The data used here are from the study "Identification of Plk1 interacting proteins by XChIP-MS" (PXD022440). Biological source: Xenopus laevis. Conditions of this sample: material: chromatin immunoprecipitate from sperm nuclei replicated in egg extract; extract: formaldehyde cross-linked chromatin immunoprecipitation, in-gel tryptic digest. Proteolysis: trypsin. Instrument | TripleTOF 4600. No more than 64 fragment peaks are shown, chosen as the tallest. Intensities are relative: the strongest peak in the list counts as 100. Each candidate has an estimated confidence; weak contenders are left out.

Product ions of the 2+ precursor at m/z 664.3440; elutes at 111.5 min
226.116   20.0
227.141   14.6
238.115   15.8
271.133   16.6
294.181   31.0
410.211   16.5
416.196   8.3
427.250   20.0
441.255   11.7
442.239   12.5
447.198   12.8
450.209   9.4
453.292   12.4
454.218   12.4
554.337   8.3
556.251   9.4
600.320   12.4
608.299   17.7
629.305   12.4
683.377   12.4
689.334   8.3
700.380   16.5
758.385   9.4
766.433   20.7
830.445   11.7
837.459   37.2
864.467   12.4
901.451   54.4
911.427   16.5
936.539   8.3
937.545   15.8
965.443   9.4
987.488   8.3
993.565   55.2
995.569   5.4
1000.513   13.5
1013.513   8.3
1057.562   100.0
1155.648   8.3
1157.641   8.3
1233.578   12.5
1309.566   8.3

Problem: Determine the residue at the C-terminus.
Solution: K (lysine).

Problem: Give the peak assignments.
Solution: 294.181 [y2] | 441.255 [y3] | 554.337 [y4] | 683.377 [y5] | 901.451 [y7] | 1000.513 [y8] | 410.211 [b5-NH3]

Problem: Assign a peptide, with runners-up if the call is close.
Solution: GNVGVAM[Oxidation]ELFFK
Reliability: confident, 99%
Lower-ranked matches: none close

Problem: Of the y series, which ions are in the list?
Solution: y2, y3, y4, y5, y7 and y8.

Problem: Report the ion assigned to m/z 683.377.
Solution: At m/z 683.377: y5, corresponding to the last 5 residues (ELFFK), charge 1+.